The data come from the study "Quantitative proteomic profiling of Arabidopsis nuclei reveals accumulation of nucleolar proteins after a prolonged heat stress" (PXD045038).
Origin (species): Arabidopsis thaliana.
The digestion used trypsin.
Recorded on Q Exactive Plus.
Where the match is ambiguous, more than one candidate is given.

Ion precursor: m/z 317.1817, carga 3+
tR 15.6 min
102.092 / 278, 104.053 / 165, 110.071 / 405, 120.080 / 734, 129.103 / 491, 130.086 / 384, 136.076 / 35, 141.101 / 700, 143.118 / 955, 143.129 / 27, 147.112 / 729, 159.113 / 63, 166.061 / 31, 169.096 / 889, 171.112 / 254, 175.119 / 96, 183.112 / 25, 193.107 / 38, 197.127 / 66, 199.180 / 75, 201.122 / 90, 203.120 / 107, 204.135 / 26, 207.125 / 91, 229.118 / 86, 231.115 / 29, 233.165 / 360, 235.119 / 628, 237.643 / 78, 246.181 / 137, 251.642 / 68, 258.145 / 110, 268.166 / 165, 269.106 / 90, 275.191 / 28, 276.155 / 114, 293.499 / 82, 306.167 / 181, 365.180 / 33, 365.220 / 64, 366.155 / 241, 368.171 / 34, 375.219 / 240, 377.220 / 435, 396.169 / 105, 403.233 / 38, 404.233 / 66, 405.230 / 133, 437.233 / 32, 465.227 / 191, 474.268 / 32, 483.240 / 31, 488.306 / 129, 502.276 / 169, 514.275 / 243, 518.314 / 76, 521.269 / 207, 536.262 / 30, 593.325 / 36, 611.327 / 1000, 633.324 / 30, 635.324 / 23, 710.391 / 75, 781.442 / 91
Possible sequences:
1. APAVPHMVK (confident, 99%)
Elemental formula: C43H72N12O10S; Monoisotopic mass: 948.5215 Da; Mass error: +1.9 ppm; Explained intensity: 70%; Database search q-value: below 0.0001
Peaks accounted for: y(1) +K at 147.112; y(2) +V at 246.181; y(3) +M at 377.220; y(4) +H at 514.275; y(5) +P at 611.327; y(5)^2 at 306.167; y(6) +V at 710.391; y(7) +A at 781.442; y(8)^3 +P at 293.499; b(2) +AP at 169.096; y(1)-H2O at 129.103; y(1)-NH3 at 130.086; a(2) at 141.101; int AV-CO at 143.118; int AV at 171.112; int VP at 197.127; int MV-CO at 203.120; int MV at 231.115; int PH at 235.119; int PAV at 268.166; int HM at 269.106; int PHM at 366.155; int HMV at 368.171; int VPHM at 465.227; int PAVPH at 502.276; immonium M at 104.053; immonium H at 110.071